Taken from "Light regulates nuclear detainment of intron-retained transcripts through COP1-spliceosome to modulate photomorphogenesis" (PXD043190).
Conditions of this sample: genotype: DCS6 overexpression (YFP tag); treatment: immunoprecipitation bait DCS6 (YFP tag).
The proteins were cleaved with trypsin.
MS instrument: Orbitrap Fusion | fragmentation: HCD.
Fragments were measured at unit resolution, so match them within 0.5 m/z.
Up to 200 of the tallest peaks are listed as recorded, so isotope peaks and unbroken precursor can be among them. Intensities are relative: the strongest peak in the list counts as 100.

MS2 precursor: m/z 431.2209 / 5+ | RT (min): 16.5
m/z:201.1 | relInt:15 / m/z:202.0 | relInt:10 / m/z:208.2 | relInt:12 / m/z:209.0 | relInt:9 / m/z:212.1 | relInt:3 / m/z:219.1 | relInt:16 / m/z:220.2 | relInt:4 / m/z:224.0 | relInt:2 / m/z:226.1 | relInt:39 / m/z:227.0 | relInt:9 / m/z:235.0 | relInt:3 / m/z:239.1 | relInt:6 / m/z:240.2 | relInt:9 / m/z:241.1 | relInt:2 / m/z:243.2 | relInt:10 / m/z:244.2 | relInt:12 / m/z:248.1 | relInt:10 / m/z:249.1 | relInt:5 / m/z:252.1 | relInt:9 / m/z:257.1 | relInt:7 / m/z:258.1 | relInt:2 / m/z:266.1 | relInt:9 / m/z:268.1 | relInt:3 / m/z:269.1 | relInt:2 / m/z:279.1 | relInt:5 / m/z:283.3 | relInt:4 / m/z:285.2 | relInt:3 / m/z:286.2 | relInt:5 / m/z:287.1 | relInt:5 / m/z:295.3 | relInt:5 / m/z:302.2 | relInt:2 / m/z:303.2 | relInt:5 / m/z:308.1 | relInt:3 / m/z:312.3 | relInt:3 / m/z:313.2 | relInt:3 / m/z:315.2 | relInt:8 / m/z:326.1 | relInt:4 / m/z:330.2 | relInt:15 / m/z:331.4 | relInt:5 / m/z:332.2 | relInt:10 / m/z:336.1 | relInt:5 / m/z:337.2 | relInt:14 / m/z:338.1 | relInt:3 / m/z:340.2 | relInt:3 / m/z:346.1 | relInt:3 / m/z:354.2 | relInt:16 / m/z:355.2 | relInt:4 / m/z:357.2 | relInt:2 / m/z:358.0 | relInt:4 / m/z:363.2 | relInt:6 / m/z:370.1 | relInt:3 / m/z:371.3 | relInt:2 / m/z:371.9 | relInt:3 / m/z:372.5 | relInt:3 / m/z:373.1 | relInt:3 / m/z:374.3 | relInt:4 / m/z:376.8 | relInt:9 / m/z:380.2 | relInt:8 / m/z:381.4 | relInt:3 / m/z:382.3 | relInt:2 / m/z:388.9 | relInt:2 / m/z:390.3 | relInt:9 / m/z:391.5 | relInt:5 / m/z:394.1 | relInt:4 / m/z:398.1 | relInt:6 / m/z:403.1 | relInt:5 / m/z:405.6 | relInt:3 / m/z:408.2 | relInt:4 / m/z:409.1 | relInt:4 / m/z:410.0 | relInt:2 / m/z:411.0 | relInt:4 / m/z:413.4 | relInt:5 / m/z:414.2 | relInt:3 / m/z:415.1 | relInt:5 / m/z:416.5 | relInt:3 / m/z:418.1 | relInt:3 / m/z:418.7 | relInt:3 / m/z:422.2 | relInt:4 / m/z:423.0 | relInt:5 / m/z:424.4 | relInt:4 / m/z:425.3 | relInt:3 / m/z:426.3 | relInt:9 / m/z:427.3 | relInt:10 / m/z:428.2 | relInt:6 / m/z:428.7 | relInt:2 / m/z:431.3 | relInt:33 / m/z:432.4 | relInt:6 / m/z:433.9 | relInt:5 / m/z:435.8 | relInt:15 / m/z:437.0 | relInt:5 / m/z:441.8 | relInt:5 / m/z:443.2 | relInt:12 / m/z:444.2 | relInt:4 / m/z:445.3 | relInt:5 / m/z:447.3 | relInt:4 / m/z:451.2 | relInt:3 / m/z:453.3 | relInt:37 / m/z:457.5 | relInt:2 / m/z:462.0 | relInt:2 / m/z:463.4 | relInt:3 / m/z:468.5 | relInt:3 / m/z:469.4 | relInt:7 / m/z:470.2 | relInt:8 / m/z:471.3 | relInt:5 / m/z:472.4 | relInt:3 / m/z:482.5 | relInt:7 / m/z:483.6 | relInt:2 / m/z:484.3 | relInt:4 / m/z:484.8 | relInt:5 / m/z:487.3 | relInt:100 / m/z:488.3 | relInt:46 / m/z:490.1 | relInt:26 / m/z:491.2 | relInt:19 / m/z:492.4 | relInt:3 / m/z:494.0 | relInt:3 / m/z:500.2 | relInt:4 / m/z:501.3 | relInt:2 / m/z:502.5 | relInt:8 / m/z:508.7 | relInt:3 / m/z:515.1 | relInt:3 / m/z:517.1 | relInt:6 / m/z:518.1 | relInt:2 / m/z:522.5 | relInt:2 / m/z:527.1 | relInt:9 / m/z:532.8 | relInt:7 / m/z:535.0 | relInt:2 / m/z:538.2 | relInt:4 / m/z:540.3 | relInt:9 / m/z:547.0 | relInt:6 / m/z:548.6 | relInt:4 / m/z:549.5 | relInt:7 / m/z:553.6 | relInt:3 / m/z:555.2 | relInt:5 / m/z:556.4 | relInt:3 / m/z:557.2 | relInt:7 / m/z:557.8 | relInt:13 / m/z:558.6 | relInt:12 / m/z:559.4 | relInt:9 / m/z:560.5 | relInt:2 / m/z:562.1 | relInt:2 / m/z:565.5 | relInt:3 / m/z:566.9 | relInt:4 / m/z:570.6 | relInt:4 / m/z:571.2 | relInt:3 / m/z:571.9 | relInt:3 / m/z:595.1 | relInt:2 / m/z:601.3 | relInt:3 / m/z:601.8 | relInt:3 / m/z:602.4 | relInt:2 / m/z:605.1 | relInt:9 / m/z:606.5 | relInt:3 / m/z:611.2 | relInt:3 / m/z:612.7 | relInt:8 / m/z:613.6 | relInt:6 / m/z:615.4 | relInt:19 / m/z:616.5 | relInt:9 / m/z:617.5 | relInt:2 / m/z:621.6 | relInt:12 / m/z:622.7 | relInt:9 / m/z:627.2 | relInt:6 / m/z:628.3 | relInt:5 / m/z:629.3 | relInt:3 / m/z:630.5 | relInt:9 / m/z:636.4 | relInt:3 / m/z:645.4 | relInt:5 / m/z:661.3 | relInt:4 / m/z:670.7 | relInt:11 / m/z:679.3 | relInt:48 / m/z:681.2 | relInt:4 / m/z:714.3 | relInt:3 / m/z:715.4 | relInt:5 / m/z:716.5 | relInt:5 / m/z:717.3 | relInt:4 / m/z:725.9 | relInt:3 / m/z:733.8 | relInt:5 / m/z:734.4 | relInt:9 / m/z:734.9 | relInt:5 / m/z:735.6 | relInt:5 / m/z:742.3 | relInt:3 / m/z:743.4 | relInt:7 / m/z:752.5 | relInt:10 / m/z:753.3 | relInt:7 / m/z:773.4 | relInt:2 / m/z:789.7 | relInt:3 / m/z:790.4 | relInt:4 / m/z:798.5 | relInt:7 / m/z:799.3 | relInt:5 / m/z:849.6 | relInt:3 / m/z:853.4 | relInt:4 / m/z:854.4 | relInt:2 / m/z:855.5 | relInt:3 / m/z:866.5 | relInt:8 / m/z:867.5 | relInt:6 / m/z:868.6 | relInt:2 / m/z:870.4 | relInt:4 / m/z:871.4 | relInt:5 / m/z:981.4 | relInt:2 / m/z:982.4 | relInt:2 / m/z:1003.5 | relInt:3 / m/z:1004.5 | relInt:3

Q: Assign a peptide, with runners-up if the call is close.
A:
1) ISGGQPQQPQQHNHKPSQR - very strong

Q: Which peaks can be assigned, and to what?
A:
303.2 → y2 +QR
390.3 → y3 +S
487.3 → y4 +P
244.2 → y4++
615.4 → y5 +K
752.5 → y6 +H
376.8 → y6++
866.5 → y7 +N
630.5 → y10++ +QQH
679.3 → y11++ +P
453.3 → y11+++
201.1 → b2 +IS
315.2 → b4 +GG
443.2 → b5 +Q
540.3 → b6 +P
470.2 → y4-NH3
240.2 → b3-H2O
426.3 → b5-NH3
502.5 → y8++ or b10-H2O++
444.2 → b5 13C
616.5 → y5 13C

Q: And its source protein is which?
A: Trihelix transcription factor GT-2 (GT-2, Q39117), residues 337 to 355; the same sequence is also encoded elsewhere (other genes: 1).